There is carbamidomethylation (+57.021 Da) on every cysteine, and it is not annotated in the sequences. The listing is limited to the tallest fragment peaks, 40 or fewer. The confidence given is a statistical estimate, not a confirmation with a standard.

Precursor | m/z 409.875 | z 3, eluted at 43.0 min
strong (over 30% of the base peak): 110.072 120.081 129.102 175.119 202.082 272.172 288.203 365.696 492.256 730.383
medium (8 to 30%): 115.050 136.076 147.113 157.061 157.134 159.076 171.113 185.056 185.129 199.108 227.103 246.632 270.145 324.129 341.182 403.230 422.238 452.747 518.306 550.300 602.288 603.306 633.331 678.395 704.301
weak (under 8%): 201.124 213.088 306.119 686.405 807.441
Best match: DAHPEKFDIR
Assignment confidence: 99%
Elemental formula: C54H82N16O17; Monoisotopic mass: 1226.6044 Da; Matched intensity: 32%; Backbone bonds with an ion: 7 of 9; Protein: Uncharacterized protein (DPMN_102053, A0A9D4R8U3); Neutral mass: 1226.603 Da
Peak labels: [(110.072, "imm. H"), (120.081, "imm. F"), (159.076, "a2"), (175.119, "y1"), (288.203, "y2"), (306.119, "b3-H2O"), (324.129, "b3"), (403.230, "y3"), (452.747, "y7++"), (492.256, "int. HPEK"), (550.300, "y4"), (678.395, "y5"), (807.441, "y6")]

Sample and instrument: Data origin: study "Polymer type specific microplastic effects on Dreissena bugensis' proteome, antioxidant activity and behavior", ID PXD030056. The sample was obtained from Dreissena rostriformis bugensis. Recorded for this sample: material: digestive gland. The proteins were cleaved with trypsin. Acquisition was done on Q Exactive HF-X.